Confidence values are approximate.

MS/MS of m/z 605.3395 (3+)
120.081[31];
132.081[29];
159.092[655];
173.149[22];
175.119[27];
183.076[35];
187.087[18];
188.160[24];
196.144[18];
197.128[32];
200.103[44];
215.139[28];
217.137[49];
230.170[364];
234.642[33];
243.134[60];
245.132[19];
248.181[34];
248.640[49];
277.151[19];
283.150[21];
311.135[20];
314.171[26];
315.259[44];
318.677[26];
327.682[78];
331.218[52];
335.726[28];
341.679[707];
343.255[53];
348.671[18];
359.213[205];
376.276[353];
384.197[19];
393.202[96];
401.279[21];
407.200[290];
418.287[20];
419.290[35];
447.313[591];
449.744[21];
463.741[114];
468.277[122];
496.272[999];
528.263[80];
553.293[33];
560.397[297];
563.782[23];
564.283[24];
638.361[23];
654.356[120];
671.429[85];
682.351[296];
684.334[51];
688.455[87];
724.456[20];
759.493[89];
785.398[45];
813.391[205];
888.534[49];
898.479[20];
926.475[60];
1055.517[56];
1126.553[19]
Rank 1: [+229.1629]-EHWMLEAQLAK[+229.1629]
How sure: high, 99%
Calculated monoisotopic mass: 1812.9962 Da; Cleavages seen: 10 of 10; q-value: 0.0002; Source protein: Protein phosphatase 1 regulatory subunit 21 (Ppp1r21, F1LYZ8); Residues: 580-590; Organism: Rattus norvegicus; Measured neutral mass: 1812.997 Da; Stretches of unproven order: none
Peaks accounted for:
120.081[31] "unassigned";
132.081[29] "unassigned";
159.092[655] "imm. W";
173.149[22] "unassigned";
175.119[27] "unassigned";
183.076[35] "unassigned";
187.087[18] "unassigned";
188.160[24] "unassigned";
196.144[18] "unassigned";
197.128[32] "unassigned";
200.103[44] "internal AQ";
215.139[28] "internal LE-CO";
217.137[49] "internal ML-CO";
230.170[364] "whole tag";
234.642[33] "unassigned";
243.134[60] "internal LE";
245.132[19] "internal ML";
248.181[34] "unassigned";
248.640[49] "b2++";
277.151[19] "unassigned";
283.150[21] "unassigned";
311.135[20] "unassigned";
314.171[26] "internal LEA";
315.259[44] "unassigned";
318.677[26] "unassigned";
327.682[78] "unassigned";
331.218[52] "a1+";
335.726[28] "unassigned";
341.679[707] "b3++";
343.255[53] "unassigned";
348.671[18] "unassigned";
359.213[205] "b1+";
376.276[353] "y1+";
384.197[19] "unassigned";
393.202[96] "unassigned";
401.279[21] "unassigned";
407.200[290] "b4++";
418.287[20] "unassigned";
419.290[35] "unassigned";
447.313[591] "y2+";
449.744[21] "unassigned";
463.741[114] "b5++";
468.277[122] "a2+";
496.272[999] "b2+";
528.263[80] "b6++";
553.293[33] "unassigned";
560.397[297] "y3+";
563.782[23] "b7++";
564.283[24] "b7++ iso1";
638.361[23] "unassigned";
654.356[120] "a3+";
671.429[85] "y4-NH3+";
682.351[296] "b3+";
684.334[51] "unassigned";
688.455[87] "y4+";
724.456[20] "unassigned";
759.493[89] "y5+";
785.398[45] "a4+";
813.391[205] "b4+";
888.534[49] "y6+";
898.479[20] "a5+";
926.475[60] "b5+";
1055.517[56] "b6+";
1126.553[19] "b7+"

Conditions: The biological material was derived from Rattus norvegicus. Conditions of this sample: material: whole brain. Cleaved with trypsin. MS2 spectra: HCD, acquired on Orbitrap Fusion.